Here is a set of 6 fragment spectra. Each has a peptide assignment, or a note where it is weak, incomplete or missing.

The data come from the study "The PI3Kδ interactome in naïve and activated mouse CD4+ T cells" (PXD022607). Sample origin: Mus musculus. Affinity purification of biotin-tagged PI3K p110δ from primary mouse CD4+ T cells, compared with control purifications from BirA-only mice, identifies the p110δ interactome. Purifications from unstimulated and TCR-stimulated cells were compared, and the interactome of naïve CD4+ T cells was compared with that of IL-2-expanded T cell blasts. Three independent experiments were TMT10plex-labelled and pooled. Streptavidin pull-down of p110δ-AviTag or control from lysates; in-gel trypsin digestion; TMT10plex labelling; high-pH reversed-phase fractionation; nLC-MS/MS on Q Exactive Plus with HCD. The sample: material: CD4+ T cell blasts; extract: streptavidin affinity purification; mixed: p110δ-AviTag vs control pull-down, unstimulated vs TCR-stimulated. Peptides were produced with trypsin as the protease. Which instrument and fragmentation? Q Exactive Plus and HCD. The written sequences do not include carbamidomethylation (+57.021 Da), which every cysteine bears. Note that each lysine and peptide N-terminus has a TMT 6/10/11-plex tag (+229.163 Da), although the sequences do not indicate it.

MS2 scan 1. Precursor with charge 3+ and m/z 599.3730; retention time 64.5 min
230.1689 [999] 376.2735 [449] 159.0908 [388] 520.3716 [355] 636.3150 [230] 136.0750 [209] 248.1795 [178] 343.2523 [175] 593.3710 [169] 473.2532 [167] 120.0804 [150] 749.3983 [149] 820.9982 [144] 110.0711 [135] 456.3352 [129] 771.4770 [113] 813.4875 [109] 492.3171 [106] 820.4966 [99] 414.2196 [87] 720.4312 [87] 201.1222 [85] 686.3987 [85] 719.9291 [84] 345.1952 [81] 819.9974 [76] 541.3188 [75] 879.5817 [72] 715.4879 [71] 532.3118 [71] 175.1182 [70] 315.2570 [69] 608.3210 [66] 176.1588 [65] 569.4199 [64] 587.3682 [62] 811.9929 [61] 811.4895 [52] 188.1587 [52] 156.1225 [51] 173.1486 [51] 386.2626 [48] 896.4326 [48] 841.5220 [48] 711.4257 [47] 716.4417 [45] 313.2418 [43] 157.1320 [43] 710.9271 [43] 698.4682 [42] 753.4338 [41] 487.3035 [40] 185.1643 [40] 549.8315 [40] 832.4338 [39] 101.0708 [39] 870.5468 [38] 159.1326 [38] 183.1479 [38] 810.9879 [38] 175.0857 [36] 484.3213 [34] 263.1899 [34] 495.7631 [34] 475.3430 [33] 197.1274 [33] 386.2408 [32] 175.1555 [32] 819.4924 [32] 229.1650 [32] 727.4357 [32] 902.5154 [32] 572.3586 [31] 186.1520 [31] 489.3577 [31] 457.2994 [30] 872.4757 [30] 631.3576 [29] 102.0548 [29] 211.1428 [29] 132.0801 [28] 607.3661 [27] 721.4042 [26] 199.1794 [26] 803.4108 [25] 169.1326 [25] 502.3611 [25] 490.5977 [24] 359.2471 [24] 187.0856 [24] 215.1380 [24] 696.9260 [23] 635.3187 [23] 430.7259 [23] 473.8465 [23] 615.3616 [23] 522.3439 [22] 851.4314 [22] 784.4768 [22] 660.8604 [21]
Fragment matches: none made
Top hit: no peptide assigned

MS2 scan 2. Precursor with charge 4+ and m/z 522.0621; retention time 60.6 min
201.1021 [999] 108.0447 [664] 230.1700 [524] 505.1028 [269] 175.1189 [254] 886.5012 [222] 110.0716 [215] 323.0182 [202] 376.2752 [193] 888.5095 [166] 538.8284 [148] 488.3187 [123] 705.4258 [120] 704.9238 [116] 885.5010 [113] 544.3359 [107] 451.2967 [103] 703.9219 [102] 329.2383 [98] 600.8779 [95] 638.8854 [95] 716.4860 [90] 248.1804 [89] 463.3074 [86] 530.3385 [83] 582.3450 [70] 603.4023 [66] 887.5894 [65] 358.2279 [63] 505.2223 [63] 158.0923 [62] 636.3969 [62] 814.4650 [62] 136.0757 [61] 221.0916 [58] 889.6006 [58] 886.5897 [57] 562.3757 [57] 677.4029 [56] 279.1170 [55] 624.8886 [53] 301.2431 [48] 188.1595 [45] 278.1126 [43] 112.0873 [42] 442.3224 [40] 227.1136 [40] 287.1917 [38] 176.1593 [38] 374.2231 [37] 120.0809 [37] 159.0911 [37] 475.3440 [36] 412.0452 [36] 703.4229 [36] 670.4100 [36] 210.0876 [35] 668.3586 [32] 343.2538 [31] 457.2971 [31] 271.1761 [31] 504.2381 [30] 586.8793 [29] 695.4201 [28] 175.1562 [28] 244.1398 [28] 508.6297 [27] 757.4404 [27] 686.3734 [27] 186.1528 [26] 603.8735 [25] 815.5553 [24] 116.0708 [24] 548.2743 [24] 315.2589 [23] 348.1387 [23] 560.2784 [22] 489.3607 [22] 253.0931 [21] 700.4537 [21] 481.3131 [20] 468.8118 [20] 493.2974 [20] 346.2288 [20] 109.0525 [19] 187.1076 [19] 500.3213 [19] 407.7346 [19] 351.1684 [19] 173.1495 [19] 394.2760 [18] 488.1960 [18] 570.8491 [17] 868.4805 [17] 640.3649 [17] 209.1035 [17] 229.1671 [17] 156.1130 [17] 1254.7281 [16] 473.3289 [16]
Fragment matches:
* 110.0716 = imm H
* 159.0911 = imm W
* 230.1700 = whole tag
* 376.2752 = y1
* 394.2760 = b3^2
* 407.7346 = y5^2
* 451.2967 = b4^2
* 463.3074 = y2
* 508.6297 = b9^3
* 544.3359 = b5^2
* 562.3757 = y3
* 600.8779 = b6^2
* 636.3969 = b7^2
* 677.4029 = y4
* 704.9238 = b8^2
* 705.4258 = b8^2 13C
* 814.4650 = y5
* 885.5010 = y6
Top hit: TKVNWLAHN[Deamidated]VSK [confident]
Mods: deamidation on N9
Chemical formula: C87[13C]12H160N21[15N]3O24

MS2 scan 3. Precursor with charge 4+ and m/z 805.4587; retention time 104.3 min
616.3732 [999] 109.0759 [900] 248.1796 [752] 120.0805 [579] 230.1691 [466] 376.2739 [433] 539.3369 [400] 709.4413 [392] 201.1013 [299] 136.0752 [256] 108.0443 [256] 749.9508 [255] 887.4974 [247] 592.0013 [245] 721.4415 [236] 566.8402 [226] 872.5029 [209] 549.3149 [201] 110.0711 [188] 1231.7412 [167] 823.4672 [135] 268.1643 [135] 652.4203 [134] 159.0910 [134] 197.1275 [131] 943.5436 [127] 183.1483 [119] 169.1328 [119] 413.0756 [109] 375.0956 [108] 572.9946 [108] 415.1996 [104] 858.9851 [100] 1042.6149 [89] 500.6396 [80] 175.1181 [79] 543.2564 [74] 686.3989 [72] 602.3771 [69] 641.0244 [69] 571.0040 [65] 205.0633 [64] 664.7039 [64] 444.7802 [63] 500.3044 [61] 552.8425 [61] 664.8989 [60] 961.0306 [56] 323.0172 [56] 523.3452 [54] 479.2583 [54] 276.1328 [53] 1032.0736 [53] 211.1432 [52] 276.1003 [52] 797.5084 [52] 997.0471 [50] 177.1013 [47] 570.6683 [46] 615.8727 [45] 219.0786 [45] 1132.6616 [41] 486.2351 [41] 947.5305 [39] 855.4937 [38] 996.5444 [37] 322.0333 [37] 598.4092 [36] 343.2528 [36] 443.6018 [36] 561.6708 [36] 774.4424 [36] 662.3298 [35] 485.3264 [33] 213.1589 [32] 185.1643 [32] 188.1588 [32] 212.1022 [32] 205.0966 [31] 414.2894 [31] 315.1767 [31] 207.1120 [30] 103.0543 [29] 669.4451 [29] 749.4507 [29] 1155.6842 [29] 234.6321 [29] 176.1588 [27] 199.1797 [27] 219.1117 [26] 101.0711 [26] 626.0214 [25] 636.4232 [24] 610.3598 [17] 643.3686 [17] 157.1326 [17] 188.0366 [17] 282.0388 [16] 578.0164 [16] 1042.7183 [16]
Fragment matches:
* 120.0805 = imm F
* 136.0752 = imm Y
* 169.1328 = internal-VP-28
* 177.1013 = internal-GF-28
* 183.1483 = internal-PI-28
* 185.1643 = internal-IV-28
* 197.1275 = internal-VP
* 205.0633 = internal-GM[Oxidation]
* 205.0966 = internal-GF
* 211.1432 = internal-PI
* 213.1589 = internal-IV
* 219.0786 = internal-M[Oxidation]A
* 219.1117 = internal-FA
* 230.1691 = whole tag
* 268.1643 = internal-PIG
* 276.1003 = internal-GM[Oxidation]A
* 276.1328 = internal-AGF
* 376.2739 = y1
* 415.1996 = internal-PIGM[Oxidation]
* 444.7802 = b4^2
* 486.2351 = internal-PIGM[Oxidation]A
* 539.3369 = y2
* 543.2564 = internal-PIGM[Oxidation]AG
* 566.8402 = b6^2
* 616.3732 = b7^2
* 652.4203 = y3
* 664.8989 = b8^2
* 709.4413 = y4
* 721.4415 = b9^2
* 749.9508 = b10^2
* 823.4672 = b11^2
* 858.9851 = b12^2
* 872.5029 = y5
* 887.4974 = b13^2
* 943.5436 = y6
* 961.0306 = b14^2
* 996.5444 = b15^2
* 997.0471 = b15^2 13C
* 1032.0736 = b16^2
* 1042.6149 = y7
* 1132.6616 = b6
* 1155.6842 = y8
* 1231.7412 = b7
Top hit: AKETPFVPIGM[Oxidation]AGFAAIVAYGLYK selected as M+1 [confident]
Mods: oxidation on M11
Chemical formula: C145[13C]12H244N29[15N]3O37S

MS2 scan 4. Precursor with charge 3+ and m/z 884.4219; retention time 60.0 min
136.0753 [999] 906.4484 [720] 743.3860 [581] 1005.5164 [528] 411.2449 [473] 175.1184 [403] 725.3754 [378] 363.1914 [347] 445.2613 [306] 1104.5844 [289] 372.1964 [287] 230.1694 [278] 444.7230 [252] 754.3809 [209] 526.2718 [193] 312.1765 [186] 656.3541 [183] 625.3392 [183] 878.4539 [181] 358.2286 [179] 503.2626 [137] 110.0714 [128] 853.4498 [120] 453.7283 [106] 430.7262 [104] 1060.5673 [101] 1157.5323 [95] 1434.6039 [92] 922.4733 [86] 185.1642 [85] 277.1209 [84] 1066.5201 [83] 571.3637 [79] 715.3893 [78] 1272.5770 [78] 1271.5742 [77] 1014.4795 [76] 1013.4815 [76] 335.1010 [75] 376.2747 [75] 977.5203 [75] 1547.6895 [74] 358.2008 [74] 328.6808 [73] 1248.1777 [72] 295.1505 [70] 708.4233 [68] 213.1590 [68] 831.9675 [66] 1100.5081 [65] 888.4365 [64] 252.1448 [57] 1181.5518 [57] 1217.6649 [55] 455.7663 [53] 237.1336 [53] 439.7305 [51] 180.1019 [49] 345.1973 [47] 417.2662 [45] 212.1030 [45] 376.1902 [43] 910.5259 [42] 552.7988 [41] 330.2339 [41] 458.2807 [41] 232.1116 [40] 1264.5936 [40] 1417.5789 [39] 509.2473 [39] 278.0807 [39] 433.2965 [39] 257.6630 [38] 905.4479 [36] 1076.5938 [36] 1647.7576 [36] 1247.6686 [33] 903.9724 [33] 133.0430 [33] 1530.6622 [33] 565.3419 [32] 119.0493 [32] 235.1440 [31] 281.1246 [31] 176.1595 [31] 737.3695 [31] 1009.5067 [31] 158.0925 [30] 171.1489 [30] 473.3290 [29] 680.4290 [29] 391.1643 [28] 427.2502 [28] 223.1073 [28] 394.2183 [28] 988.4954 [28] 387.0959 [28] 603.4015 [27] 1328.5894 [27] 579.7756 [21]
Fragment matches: none made
Top hit: unassigned

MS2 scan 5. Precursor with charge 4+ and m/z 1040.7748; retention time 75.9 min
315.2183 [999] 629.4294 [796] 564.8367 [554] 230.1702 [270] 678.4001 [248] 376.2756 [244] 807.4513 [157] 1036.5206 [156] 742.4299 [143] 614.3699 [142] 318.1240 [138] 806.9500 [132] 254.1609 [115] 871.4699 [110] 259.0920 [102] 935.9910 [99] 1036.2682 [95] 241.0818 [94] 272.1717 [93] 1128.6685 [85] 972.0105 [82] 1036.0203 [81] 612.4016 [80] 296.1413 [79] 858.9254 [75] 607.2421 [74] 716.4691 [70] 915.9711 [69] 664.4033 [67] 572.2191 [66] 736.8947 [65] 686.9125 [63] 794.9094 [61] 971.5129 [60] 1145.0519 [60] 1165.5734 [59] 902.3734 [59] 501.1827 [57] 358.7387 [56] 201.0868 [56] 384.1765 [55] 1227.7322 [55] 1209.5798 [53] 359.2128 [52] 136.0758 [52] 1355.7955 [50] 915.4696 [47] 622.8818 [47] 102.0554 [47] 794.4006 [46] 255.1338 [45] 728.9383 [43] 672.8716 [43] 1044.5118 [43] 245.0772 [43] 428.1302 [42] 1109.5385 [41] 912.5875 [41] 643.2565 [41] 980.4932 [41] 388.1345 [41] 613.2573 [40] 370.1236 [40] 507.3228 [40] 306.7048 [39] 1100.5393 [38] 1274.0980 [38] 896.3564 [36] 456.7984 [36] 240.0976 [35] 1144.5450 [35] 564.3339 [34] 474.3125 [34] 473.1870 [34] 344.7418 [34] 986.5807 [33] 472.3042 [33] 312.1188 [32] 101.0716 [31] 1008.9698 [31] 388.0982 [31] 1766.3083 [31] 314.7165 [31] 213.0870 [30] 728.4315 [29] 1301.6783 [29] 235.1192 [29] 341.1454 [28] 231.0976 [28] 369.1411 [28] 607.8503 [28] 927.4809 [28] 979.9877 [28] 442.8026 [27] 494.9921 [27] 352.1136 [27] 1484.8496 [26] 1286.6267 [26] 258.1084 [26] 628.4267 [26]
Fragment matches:
* 101.0716 = imm Q
* 102.0554 = imm E
* 201.0868 = internal-EA
* 213.0870 = internal-DP
* 230.1702 = whole tag
* 231.0976 = internal-EE-28
* 240.0976 = internal-QE-18
* 241.0818 = internal-EE-18
* 245.0772 = internal-ED
* 254.1609 = internal-PR
* 258.1084 = internal-QE
* 259.0920 = internal-EE
* 306.7048 = y3-17^2
* 315.2183 = y3^2
* 358.7387 = b2^2
* 359.2128 = b1
* 370.1236 = internal-EEE-18
* 376.2756 = y1
* 388.1345 = internal-EEE
* 456.7984 = b4^2
* 507.3228 = b5^2
* 564.8367 = b6^2
* 607.8503 = y8^2
* 612.4016 = y3-17
* 614.3699 = b7^2
* 629.4294 = y3
* 678.4001 = b8^2
* 716.4691 = b2
* 736.8947 = y10^2
* 742.4299 = b9^2
* 794.4006 = y11^2
* 794.9094 = y11^2 13C
* 806.9500 = b10^2
* 807.4513 = b10^2 13C
* 858.9254 = y12^2
* 871.4699 = b11^2
* 912.5875 = b4
* 915.4696 = y13^2
* 915.9711 = y13^2 13C
* 927.4809 = b12-17^2
* 935.9910 = b12^2
* 971.5129 = b13^2
* 972.0105 = b13^2 13C
* 979.9877 = y14^2
* 980.4932 = y14^2 13C
* 986.5807 = y6
* 1044.5118 = y15^2
* 1128.6685 = b6
* 1144.5450 = y17^2
* 1145.0519 = y17^2 13C
* 1227.7322 = b7
* 1355.7955 = b8
Top hit: EKPVTDVQQEEEAEEELEDEEEVIEDPRK selected as M+2 [confident]
Mods: only the fixed ones
Chemical formula: C168[13C]12H288N39[15N]3O69

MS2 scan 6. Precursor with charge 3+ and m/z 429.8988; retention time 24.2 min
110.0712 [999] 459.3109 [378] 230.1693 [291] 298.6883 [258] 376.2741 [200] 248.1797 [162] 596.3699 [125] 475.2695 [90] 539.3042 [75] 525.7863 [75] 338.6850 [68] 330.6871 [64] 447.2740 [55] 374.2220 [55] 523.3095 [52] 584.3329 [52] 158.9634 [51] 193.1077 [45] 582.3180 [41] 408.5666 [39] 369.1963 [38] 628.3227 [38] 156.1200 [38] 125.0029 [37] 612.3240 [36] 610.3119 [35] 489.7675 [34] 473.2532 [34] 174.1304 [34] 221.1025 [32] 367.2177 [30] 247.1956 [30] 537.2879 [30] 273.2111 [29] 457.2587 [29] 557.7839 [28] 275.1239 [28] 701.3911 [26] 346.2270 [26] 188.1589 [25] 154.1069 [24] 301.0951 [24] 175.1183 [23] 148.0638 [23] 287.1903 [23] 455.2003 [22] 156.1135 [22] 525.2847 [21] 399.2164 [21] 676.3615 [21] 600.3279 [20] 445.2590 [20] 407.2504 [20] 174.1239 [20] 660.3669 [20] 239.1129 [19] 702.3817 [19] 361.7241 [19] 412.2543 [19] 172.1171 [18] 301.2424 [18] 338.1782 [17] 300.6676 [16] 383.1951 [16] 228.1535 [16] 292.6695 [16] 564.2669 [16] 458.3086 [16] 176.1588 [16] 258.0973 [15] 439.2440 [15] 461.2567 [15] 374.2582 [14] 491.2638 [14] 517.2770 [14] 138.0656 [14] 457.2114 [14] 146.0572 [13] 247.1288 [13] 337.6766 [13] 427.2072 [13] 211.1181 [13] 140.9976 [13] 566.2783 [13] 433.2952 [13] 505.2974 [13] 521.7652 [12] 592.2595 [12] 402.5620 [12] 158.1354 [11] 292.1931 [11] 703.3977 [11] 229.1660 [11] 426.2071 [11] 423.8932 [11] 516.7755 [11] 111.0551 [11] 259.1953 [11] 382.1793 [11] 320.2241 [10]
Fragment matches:
* 110.0712 = imm H
* 230.1693 = whole tag
* 259.1953 = a1
* 287.1903 = b1
* 298.6883 = y3-64^2
* 330.6871 = y3^2
* 346.2270 = a2
* 374.2220 = b2
* 376.2741 = y1
* 383.1951 = b5^2
* 408.5666 = p-64^3
* 423.8932 = p-18^3
* 447.2740 = a3
* 457.2587 = b3-18
* 459.3109 = y2-64
* 475.2695 = b3
* 505.2974 = y2-18
* 523.3095 = y2
* 596.3699 = y3-64
* 600.3279 = a4
* 610.3119 = b4-18
* 628.3227 = b4
* 660.3669 = y3
Top hit: GSTH[Oxidation]HM[Oxidation]K [possible]